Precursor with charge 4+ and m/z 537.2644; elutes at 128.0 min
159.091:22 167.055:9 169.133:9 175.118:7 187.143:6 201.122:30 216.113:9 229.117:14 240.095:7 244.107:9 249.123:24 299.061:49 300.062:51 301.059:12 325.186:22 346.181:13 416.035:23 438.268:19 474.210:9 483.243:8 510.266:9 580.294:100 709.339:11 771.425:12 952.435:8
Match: VELKDSVFEFGWEPHGNR [0.90]
Molecular formula: C98H140N26O29
Calculated mass: 2145.0280 Da
Share of listed intensity explained: 49%
Bonds covered: 8 of 17
Source protein: Eukaryotic translation initiation factor 3 subunit B (PRT1, P06103)
Neutral mass: 2145.028 Da
Order taken from the database: V1-E2, L3-V7, F8-F10, G11-W12, G16-N17
Peak assignments:
159.091 W immonium
175.118 y1
201.122 a2
216.113 int. GW-CO
229.117 b2
244.107 int. GW
346.181 y3
483.243 y4
580.294 y5
709.339 y6
771.425 b7
952.435 y8

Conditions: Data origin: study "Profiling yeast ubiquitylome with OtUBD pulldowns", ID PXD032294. Source organism: Saccharomyces cerevisiae. Sample details: material: whole cell lysate, affinity pulldown eluate; medium: YPD; time: mid-exponential phase. enzyme=trypsin. Mass spectrometer used: Q Exactive.